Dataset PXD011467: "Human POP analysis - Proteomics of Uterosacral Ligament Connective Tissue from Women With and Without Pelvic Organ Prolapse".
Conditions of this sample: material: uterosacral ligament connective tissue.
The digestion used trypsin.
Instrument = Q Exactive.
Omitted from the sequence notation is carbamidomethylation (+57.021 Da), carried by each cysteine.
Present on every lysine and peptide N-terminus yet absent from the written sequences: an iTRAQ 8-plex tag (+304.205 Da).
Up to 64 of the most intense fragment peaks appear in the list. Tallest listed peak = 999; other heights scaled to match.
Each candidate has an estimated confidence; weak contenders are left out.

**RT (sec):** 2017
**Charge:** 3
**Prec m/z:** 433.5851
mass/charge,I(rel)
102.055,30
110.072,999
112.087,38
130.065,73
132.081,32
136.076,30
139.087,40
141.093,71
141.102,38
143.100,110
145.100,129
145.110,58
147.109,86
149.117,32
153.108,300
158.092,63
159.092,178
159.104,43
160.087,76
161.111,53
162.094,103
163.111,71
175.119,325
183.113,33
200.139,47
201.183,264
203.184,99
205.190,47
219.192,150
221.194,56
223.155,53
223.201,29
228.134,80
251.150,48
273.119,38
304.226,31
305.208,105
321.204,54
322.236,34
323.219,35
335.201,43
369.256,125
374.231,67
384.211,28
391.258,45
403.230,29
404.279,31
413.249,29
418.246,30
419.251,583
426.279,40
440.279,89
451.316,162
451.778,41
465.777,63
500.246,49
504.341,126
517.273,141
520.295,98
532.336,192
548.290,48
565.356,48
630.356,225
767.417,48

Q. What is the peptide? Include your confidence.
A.
1. NIHLNLDR (very high)

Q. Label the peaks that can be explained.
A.
y1: 175.119
y3: 403.230
y4: 517.273
y5: 630.356
y6: 767.417
y6++: 384.211
b1: 419.251
b2: 532.336
b3++: 335.201
y1-NH3: 158.092
y2-NH3: 273.119
y4-NH3: 500.246
a1: 391.258
a2: 504.341
internal LN-CO: 200.139
internal IH-CO: 223.155
internal LN: 228.134
internal IH: 251.150
imm H: 110.072
imm R-NH3: 112.087

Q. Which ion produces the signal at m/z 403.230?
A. The peak at m/z 403.230 is assigned to y3, which represents the last 3 residues (LDR), charge 1+.